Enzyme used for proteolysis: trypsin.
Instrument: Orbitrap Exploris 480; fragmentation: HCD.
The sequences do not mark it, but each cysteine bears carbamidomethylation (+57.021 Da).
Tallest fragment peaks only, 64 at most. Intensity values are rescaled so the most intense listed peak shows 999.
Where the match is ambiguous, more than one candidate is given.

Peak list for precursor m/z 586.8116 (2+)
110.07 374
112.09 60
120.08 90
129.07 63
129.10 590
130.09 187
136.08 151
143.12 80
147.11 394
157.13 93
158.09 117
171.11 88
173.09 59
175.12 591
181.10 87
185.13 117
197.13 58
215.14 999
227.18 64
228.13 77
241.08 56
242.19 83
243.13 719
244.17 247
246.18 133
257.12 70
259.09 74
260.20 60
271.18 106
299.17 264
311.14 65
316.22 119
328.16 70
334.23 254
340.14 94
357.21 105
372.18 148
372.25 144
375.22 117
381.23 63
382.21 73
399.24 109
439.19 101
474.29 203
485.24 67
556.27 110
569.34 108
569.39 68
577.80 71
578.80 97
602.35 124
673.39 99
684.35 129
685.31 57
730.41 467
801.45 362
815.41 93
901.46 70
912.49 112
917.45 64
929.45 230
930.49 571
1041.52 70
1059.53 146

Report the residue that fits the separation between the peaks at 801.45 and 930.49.
The separation is 129.04, consistent with glutamate (E) at residue mass 129.04.

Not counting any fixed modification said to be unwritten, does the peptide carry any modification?
No, there is none to report.

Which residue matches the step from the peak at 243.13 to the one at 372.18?
With a residue mass of 129.04, glutamate (E) matches the gap of 129.05.

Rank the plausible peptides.
1) LEEAGAQVEVK	almost certain, 99%

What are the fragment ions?
y1 147.11 | y2 246.18 | y3 375.22 | y4 474.29 | y5 602.35 | y6 673.39 | y7 730.41 | y8 801.45 | y9 930.49 | y10 1059.53 | b2 243.13 | b3 372.18 | y1-18 129.10 | y1-17 130.09 | y3-18 357.21 | y9-18 912.49 | y10-18 1041.52 | a2 215.14 | precursor-18(2+) 577.80 | internal AG 129.07 | internal QV 228.13 | internal EE-18 241.08 | internal GAQ 257.12 | internal EE 259.09 | internal AQV 299.17 | internal AGAQ 328.16

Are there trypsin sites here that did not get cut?
Zero.

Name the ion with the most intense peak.
The peak at m/z 215.14 is the ion a2, which here means the first 2 residues (LE), charge 1+, minus CO.

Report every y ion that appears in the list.
y1, y2, y3, y4, y5, y6, y7, y8, y9 and y10.

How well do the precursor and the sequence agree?
Error +0.2 ppm vs. calculated m/z 586.8115.